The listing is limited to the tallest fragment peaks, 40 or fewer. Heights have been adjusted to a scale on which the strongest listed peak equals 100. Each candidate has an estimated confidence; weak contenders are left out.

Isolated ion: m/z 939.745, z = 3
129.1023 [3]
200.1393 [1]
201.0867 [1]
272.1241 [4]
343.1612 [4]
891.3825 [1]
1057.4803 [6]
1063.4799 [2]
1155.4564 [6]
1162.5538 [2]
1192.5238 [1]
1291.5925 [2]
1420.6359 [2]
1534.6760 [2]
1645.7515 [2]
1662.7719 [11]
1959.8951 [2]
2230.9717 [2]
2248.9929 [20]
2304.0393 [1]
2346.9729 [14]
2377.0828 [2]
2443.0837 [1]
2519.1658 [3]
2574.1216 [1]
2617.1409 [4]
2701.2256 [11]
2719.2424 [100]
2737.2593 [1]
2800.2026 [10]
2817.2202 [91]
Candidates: {"AEAAKPDENHVEENKPAEESQS(ph)AEK": 0.55, "AEAAKPDENHVEENKPAEES(ph)QSAEK": 0.45}
The doubt is over which residue is modified.
Protein: Failed axon connections protein (A0A913XQ18)
Position in protein: 17-41
Species: Exaiptasia diaphana
Measured neutral mass: 2816.213 Da
Labelled peaks, assuming the first: y1-H2O at 129.1023; b2 at 201.0867; b3 at 272.1241; b4 at 343.1612; y10-H3PO4 at 1057.4803; b10 at 1063.4799; y10 at 1155.4564; b11 at 1162.5538; b12 at 1291.5925; b13 at 1420.6359; b14 at 1534.6760; b15-NH3 at 1645.7515; b15 at 1662.7719; b18 at 1959.8951; y20-H3PO4 at 2248.9929; b21 at 2304.0393; y20 at 2346.9729; y21-H3PO4 at 2377.0828; y23-H3PO4 at 2519.1658; y23 at 2617.1409; precursor at 2817.2202

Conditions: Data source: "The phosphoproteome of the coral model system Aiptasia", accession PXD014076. The sample was prepared from Exaiptasia diaphana. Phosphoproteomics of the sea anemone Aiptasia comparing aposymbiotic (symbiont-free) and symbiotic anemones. Recorded for this sample: material: whole anemones; extract: TiO2 phosphopeptide enrichment after high pH fractionation. Proteolytic enzyme: trypsin. Multiply charged fragments may be listed at their singly charged m/z, since the data were charge-deconvoluted.